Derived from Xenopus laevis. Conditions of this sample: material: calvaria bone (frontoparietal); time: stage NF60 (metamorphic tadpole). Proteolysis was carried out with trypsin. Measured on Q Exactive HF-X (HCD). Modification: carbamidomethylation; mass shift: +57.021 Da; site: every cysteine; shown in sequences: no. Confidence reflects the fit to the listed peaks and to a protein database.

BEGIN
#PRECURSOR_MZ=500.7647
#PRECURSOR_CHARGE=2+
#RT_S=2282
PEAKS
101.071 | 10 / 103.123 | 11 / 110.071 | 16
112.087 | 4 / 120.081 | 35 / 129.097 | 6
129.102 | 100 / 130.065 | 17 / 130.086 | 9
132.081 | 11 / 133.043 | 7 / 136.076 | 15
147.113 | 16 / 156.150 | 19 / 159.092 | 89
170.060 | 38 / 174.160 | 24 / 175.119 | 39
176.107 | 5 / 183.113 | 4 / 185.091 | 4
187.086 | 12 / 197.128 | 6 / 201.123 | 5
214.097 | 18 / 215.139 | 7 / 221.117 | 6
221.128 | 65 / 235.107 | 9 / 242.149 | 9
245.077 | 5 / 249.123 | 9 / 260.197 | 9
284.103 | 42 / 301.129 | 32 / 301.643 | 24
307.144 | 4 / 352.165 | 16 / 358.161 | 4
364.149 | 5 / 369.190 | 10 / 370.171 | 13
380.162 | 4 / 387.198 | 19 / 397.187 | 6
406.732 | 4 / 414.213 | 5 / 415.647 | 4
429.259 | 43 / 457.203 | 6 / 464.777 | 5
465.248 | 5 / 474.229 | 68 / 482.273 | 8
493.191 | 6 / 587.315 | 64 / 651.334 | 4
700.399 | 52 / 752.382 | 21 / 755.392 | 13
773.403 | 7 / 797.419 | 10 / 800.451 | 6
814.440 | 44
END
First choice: WNLLSPDR, 0.99
Mods: none
Precursor mass error: +1.1 ppm
Matched intensity: 43%
Bond coverage: 6 of 7
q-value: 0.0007
Residues the ladder does not order: P6-D7
Peak identities:
- 175.12: y1
- 387.20: y3
- 474.23: y4
- 587.32: y5
- 700.40: y6
- 814.44: y7
- 301.13: b2
- 414.21: b3
- 369.19: y3-H2O
- 370.17: y3-NH3
- 457.20: y4-NH3
- 797.42: y7-NH3
- 284.10: b2-NH3
- 397.19: b3-NH3
- 183.11: int LS-H2O
- 185.09: int SP
- 201.12: int LS
- 112.09: imm. R-NH3
- 159.09: imm. W